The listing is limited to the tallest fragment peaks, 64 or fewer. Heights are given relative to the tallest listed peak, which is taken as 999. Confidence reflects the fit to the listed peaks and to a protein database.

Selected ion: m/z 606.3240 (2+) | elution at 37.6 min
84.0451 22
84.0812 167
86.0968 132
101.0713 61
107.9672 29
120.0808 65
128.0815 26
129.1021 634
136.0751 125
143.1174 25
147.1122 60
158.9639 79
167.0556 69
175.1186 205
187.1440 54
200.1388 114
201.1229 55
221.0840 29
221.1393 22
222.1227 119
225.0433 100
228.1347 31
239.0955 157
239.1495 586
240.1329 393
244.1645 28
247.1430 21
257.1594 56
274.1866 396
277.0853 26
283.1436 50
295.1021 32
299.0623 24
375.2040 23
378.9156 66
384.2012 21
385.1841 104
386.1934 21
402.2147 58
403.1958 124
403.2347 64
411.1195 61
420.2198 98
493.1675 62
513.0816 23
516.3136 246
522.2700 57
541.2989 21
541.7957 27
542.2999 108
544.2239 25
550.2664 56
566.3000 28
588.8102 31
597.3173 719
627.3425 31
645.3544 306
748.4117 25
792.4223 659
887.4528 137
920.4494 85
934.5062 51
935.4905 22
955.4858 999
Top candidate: QKYFELEVR (99%)
Elemental formula: C56H86N14O16; Monoisotopic mass: 1210.6346 Da; Precursor error: -1.0 ppm; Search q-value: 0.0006; Protein match: Protein scribble homolog (SCRIB, Q14160); Protein positions: 1358-1366; Taxon: Homo sapiens; Observed mass: 1210.633 Da
Interpreted peaks:
ion	m/z
immonium E-H2O	84.0451
immonium K-NH3	84.0812
immonium L/I	86.0968
a(1)	101.0713
immonium F	120.0808
immonium Y	136.0751
y(1)	175.1186
b(2)-H2O	239.1495
b(2)-NH3	240.1329
b(2)	257.1594
y(2)	274.1866
b(3)-H2O	402.2147
b(3)-NH3	403.1958
b(3)	420.2198
y(4)	516.3136
b(4)-NH3	550.2664
parent-H2O^2	597.3173
y(5)-H2O	627.3425
y(5)	645.3544
y(6)	792.4223
b(7)-H2O	920.4494
y(7)	955.4858

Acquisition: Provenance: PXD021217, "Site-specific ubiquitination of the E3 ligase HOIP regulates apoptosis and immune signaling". The analysed material came from Homo sapiens. Digestion enzyme: trypsin. The spectra come from Q Exactive, and fragmentation was by HCD.